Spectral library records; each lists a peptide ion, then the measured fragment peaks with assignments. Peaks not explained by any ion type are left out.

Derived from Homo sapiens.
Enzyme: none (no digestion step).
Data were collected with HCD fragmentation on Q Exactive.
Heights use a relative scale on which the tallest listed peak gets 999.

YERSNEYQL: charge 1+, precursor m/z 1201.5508
260.163 [37] [y2] 293.114 [33] [b2] 331.127 [48] [int. SNE]
449.214 [387] [b3] 536.251 [126] [b4] 633.267 [50] [b5-NH3]
650.289 [165] [b5] 751.335 [102] [a6] 753.346 [33] [y6]
761.323 [36] [b6-H2O] 762.301 [309] [b6-NH3] 779.329 [922] [b6]
892.415 [172] [y7-NH3] 909.442 [999] [y7] 925.376 [188] [b7-NH3]
942.399 [137] [b7] 1042.469 [91] [a8] 1053.428 [219] [b8-NH3]
1070.457 [407] [b8] 1183.544 [692] [p-H2O] 1184.524 [844] [p-NH3]
P(correct): 0.99

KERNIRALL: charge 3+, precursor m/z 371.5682
84.045 [47] [imm. E-H2O] 84.081 [755] [imm. K-NH3] 86.097 [774] [imm. L/I]
102.055 [30] [imm. E] 132.102 [306] [y1] 245.186 [25] [y2]
286.150 [35] [int. ER] 365.893 [999] [p-NH3+++] 390.727 [75] [b6-NH3++]
399.241 [22] [b6++] 426.246 [139] [b7-NH3++] 428.281 [85] [y7++]
434.764 [36] [b7++] 472.328 [34] [y4] 482.788 [260] [b8-NH3++]
491.302 [91] [b8++] 492.801 [768] [y8++] 585.410 [23] [y5]
699.449 [22] [y6]
P(correct): 0.99

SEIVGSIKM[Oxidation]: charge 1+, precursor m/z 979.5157
84.081 [38] [imm. K-NH3] 86.097 [49] [imm. L/I] 166.054 [21] [y1]
217.082 [35] [b2] 230.151 [29] [y2-CH4SO] 294.148 [321] [y2]
329.219 [21] [int. SIK] 330.166 [104] [b3] 357.214 [41] [int. IVGS]
407.232 [85] [y3] 429.235 [67] [b4] 486.257 [37] [b5]
487.288 [45] [y5-CH4SO] 494.262 [56] [y4] 533.277 [27] [y5-H2O]
545.296 [23] [a6] 551.286 [187] [y5] 555.278 [158] [b6-H2O]
573.287 [113] [b6] 586.357 [42] [y6-CH4SO] 650.353 [123] [y6]
658.378 [41] [a7] 668.362 [170] [b7-H2O] 686.369 [73] [b7]
699.440 [29] [y7-CH4SO] 763.441 [56] [y7] 915.514 [999] [p-CH4SO]
961.508 [101] [p-H2O] 962.496 [34] [p-NH3]
P(correct): 0.99

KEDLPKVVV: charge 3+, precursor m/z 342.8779
72.082 [999] [imm. V] 84.081 [374] [imm. K-NH3] 86.097 [383] [imm. L/I]
118.086 [291] [y1] 240.134 [34] [b2-H2O] 258.145 [31] [b2]
325.223 [51] [int. PKV] 373.172 [134] [b3] 396.734 [108] [b7-H2O++]
405.739 [114] [b7++] 424.294 [55] [int. PKVV] 455.275 [52] [b8++]
486.253 [86] [b4] 541.371 [46] [y5] 711.402 [101] [b6]
810.476 [41] [b7]
P(correct): 0.99